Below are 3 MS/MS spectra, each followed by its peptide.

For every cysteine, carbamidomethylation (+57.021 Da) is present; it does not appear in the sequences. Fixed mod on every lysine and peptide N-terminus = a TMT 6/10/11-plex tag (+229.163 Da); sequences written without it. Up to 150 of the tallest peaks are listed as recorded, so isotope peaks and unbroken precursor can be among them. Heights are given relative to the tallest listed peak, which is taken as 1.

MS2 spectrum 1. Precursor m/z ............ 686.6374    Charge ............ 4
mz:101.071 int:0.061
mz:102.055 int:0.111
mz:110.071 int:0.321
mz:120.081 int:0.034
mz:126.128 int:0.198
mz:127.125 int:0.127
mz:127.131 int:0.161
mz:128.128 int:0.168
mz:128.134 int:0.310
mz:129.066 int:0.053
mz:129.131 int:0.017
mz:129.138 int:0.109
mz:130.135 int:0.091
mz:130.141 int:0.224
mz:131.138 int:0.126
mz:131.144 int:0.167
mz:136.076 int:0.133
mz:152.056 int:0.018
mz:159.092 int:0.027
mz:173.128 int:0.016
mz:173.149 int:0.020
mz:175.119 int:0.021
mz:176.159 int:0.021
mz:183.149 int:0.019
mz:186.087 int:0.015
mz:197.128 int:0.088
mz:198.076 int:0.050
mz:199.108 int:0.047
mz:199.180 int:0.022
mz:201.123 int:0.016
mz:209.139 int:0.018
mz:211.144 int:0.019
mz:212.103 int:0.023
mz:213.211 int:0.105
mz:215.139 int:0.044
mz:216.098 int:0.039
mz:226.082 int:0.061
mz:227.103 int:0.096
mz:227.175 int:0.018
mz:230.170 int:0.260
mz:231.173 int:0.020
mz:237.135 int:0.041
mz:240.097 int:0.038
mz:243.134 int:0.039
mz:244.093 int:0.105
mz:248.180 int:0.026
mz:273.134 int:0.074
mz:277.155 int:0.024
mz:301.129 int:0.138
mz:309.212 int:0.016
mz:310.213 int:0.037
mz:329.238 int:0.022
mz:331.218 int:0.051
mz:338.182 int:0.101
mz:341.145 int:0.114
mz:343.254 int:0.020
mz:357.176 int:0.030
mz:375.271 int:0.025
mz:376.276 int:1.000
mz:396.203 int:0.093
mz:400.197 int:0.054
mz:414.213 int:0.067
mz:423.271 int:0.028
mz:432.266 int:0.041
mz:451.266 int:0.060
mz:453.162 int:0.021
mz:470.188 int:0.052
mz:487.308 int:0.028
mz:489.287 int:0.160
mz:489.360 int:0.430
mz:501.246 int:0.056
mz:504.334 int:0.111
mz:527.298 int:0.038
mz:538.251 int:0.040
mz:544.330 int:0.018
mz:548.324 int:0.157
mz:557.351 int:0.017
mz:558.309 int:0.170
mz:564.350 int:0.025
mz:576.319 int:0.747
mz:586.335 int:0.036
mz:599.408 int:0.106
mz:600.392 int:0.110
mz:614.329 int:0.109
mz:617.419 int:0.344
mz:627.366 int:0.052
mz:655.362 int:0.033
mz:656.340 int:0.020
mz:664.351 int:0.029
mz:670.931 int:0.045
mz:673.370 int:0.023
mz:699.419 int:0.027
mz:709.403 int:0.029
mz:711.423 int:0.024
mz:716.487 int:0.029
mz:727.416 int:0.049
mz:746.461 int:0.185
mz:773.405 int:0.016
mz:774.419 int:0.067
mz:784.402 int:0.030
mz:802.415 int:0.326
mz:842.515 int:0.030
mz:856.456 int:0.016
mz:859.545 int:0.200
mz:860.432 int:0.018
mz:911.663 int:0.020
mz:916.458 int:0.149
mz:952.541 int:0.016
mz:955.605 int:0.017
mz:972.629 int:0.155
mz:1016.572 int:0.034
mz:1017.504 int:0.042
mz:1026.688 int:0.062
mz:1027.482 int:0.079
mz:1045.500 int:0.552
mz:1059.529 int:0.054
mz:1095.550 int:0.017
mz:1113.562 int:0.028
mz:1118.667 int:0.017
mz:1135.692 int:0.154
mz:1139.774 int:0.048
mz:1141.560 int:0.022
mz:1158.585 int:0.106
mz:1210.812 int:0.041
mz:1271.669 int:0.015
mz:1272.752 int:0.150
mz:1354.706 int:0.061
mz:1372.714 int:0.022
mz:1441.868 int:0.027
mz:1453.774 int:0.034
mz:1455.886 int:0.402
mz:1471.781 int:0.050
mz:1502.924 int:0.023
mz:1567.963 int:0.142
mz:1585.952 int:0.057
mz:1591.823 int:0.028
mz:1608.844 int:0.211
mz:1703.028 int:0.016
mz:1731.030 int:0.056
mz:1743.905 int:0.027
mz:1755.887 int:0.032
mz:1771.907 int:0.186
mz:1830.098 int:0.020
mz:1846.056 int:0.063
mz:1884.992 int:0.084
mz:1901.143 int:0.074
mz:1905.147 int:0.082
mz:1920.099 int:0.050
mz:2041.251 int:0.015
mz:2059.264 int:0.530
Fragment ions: y1 at 376.276, b4 at 576.319, b8 at 1045.500, y2 at 489.360, y3 at 617.419, b6 at 802.415, imm H at 110.071, reporter ion at 128.134, intact tag at 230.170, reporter ion at 130.141, b13 at 1608.844, y5 at 859.545, reporter ion at 126.128, b14 at 1771.907, y4 at 746.461, b4-H2O at 558.309, reporter ion at 128.128, reporter ion at 131.144, reporter ion at 127.131, b3 at 489.287, a4 at 548.324, y6 at 972.629, y7 at 1135.692, y8 at 1272.752, b7 at 916.458, internal HY at 301.129, imm Y at 136.076, reporter ion at 127.125, reporter ion at 131.138, internal PEN at 341.145, imm E at 102.055, y3-NH3 at 600.392, reporter ion at 129.138, b9 at 1158.585, y3-H2O at 599.408, internal EN at 244.093, internal TVH at 338.182, internal PE at 227.103, reporter ion at 130.135, internal LT-H2O at 197.128, b15 at 1884.992, b8-H2O at 1027.482, internal HY-CO at 273.134, a6 at 774.419, internal HYL at 414.213, internal EN-H2O at 226.082, imm Q at 101.071, b11-H2O at 1354.706, internal LTVH at 451.266, y11 at 1585.952, internal TVHY at 501.246, internal VHY at 400.197, internal PENE at 470.188, b1 at 331.218, b12 at 1471.781, internal PE-CO at 199.108, internal LT at 215.139, a8 at 1017.504, internal VH at 237.135, b2 at 432.266, internal EN-CO at 216.098, internal EI at 243.134, internal HYLL at 527.298, b12-H2O at 1453.774, b5-H2O at 655.362, internal NEI at 357.176, b6-H2O at 784.402, y5-NH3 at 842.515, b13-NH3 at 1591.823, a14 at 1743.905, internal YL at 277.155, b5 at 673.370, b9-NH3 at 1141.560, internal IL-CO at 199.180, b11 at 1372.714, intact tag 13C at 231.173, internal VH-CO at 209.139, internal IL at 227.175, y6-NH3 at 955.605, y7-NH3 at 1118.667, reporter ion at 129.131, y3²⁺ at 309.212, internal TV at 201.123, internal TV-CO at 173.128, b10 at 1271.669
Best candidate: TTGSPENEILTVHYLLEQIK
Chance of being right: 0.99
Theoretical neutral mass: 2742.5209 Da
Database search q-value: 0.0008
Source protein: Endoplasmic reticulum metallopeptidase 1 (ERMP1, Q7Z2K6)
Protein positions: 126-145
Organism: Homo sapiens
Precursor neutral mass: 2742.520 Da

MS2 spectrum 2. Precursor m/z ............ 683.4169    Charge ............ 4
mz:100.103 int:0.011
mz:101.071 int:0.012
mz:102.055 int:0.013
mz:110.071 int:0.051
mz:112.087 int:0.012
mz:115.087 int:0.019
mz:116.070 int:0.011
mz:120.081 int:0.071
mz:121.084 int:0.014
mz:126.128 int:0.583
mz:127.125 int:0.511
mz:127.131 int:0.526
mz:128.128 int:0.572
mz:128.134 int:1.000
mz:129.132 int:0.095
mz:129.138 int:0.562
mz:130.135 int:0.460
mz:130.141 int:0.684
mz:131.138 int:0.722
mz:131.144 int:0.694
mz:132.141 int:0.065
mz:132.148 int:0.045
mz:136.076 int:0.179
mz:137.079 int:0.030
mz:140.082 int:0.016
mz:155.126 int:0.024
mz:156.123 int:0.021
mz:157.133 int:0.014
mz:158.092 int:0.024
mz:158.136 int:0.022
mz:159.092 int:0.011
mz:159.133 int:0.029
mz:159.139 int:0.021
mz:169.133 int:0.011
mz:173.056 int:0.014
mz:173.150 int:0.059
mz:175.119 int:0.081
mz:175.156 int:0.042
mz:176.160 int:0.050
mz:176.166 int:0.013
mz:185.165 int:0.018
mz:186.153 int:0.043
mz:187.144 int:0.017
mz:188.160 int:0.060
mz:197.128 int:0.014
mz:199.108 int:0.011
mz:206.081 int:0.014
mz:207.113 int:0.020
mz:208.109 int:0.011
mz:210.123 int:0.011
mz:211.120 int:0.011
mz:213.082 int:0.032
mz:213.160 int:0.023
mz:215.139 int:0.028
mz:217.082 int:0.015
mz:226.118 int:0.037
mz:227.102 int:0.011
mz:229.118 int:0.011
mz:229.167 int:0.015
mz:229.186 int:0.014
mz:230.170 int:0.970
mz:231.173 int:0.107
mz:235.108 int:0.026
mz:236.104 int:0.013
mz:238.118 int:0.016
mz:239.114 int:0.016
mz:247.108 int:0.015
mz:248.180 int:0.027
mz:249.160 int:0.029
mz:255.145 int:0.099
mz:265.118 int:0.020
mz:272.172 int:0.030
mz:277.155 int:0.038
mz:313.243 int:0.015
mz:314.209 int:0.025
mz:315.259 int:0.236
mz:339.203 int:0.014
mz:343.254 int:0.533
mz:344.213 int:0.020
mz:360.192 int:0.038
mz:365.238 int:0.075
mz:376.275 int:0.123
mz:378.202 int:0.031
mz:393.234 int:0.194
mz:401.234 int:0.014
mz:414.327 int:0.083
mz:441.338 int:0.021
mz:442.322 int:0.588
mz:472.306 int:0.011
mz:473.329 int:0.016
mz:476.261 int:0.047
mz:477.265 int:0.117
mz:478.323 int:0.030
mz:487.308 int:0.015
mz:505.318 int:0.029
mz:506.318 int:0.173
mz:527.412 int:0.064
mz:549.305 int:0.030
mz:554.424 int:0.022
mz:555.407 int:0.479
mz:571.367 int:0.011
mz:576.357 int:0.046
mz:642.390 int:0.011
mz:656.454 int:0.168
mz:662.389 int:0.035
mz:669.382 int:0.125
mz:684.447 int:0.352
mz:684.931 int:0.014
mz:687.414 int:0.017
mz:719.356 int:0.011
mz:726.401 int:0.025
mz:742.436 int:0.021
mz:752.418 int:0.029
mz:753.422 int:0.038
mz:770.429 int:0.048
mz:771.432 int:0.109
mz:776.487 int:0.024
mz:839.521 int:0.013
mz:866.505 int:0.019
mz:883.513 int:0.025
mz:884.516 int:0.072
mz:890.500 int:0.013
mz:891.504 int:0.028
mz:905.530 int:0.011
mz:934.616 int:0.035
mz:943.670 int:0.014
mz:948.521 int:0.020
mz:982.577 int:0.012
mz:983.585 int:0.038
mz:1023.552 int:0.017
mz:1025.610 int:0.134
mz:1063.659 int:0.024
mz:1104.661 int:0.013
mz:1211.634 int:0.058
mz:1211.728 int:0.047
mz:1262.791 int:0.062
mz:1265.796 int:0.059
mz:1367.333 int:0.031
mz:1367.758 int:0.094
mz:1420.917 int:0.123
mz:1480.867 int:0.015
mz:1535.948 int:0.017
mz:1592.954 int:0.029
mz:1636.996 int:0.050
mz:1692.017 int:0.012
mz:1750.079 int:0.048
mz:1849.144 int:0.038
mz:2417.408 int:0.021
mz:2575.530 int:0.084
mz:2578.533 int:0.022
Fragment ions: reporter ion at 128.134, intact tag at 230.170, reporter ion at 131.138, reporter ion at 131.144, reporter ion at 130.141, reporter ion at 126.128, reporter ion at 128.128, reporter ion at 129.138, reporter ion at 127.131, reporter ion at 127.125, reporter ion at 130.135, b1 at 393.234, imm Y at 136.076, b2 at 506.318, b3 at 669.382, y1 at 376.275, intact tag 13C at 231.173, reporter ion at 129.132, a1 at 365.238, reporter ion 13C at 132.141, b4 at 770.429, y3 at 576.357, reporter ion 13C at 132.148, a2 at 478.323, imm Y 13C at 137.079, y2 at 505.318, b4-H2O at 752.418, b5 at 883.513, a4 at 742.436, y2-H2O at 487.308, imm E at 102.055, b13-H2O²⁺ at 1104.661, b6 at 982.577
Best candidate: YLYTLVITDKEKAEK
Chance of being right: 0.99
Theoretical neutral mass: 2729.6390 Da
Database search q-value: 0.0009
Source protein: Large ribosomal subunit protein eL38 (RPL38, P63173)
Protein positions: 41-55
Organism: Homo sapiens
Precursor neutral mass: 2729.638 Da

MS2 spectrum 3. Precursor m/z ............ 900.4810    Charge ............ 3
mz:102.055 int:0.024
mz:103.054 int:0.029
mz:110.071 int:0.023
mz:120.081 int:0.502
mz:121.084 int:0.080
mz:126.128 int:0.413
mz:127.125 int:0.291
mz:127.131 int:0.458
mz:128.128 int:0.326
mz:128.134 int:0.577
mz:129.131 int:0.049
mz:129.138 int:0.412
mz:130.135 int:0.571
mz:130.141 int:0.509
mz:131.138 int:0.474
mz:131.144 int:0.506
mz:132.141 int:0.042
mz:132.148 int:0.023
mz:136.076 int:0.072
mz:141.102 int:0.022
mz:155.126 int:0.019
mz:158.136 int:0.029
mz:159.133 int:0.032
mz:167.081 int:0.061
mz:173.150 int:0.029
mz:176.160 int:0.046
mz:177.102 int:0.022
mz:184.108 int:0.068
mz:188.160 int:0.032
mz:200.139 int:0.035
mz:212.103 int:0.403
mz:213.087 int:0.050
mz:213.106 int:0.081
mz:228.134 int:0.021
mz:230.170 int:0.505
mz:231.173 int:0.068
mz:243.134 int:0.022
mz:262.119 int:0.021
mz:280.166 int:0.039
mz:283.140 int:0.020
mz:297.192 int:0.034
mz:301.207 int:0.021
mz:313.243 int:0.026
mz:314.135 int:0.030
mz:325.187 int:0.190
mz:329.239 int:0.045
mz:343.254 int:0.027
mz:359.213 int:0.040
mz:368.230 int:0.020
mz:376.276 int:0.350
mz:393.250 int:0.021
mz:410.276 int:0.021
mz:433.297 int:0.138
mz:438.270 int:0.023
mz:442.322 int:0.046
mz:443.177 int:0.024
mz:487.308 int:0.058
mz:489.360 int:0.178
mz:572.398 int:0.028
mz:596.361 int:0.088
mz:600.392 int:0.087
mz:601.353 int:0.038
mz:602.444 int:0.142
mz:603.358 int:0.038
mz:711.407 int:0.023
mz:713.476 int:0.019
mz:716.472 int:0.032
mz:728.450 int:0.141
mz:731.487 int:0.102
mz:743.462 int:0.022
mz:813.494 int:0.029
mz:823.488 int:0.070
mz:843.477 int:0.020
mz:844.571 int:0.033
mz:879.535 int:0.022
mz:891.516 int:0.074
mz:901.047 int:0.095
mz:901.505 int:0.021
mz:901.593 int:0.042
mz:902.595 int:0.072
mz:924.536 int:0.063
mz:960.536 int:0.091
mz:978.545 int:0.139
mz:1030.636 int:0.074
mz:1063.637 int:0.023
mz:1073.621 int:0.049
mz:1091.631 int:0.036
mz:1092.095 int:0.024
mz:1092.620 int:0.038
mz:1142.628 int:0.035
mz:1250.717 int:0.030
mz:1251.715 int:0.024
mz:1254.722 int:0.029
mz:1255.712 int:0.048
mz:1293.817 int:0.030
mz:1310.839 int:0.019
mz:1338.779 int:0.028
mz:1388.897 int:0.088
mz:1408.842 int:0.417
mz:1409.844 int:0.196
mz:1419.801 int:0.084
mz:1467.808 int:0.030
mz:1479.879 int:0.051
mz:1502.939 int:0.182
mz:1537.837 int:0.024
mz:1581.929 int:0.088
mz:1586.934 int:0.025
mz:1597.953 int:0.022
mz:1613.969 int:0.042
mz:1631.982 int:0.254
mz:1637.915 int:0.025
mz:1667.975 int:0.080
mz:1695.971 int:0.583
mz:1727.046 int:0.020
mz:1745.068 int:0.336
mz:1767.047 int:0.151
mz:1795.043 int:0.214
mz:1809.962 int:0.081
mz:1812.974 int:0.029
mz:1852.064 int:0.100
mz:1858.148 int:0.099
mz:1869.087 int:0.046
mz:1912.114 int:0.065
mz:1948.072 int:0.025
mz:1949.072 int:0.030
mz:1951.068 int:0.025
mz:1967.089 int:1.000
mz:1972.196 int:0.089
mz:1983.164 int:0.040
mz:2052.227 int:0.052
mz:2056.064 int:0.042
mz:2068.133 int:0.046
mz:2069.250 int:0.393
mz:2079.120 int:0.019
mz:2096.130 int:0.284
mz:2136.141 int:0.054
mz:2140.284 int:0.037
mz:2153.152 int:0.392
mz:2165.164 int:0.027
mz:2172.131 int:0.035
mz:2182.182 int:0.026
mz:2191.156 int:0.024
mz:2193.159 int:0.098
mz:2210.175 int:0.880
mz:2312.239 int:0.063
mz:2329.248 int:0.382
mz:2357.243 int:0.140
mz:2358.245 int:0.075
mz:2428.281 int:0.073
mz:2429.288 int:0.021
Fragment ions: reporter ion at 128.134, reporter ion at 130.135, reporter ion at 130.141, reporter ion at 131.144, intact tag at 230.170, reporter ion at 131.138, reporter ion at 127.131, reporter ion at 126.128, reporter ion at 129.138, y1 at 376.276, reporter ion at 128.128, reporter ion at 127.125, b5 at 728.450, b7 at 978.545, y2 at 433.297, b7-H2O at 960.536, y3 at 596.361, b4 at 600.392, b6 at 891.516, imm Y at 136.076, y5 at 823.488, intact tag 13C at 231.173, y6 at 924.536, b3 at 487.308, b8-H2O at 1073.621, reporter ion at 129.131, reporter ion 13C at 132.141, b8 at 1091.631, a4 at 572.398, b1 at 343.254, imm E at 102.055, a8 at 1063.637, reporter ion 13C at 132.148
Best candidate: ISGLQYSIPDTENQTLNYGK
Chance of being right: 0.90
Theoretical neutral mass: 2698.4220 Da
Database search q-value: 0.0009
Source protein: Sickle tail protein homolog (KIAA1217, Q5T5P2)
Protein positions: 1286-1305
Organism: Homo sapiens
Precursor neutral mass: 2698.421 Da

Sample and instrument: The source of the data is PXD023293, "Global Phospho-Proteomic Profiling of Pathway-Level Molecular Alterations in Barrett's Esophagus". The sample analysed here came from Homo sapiens. Digestion enzyme: trypsin. The experiment used Q Exactive HF-X as its mass spectrometer. Where isotope peaks gave a fragment's charge, it was converted to its singly charged m/z.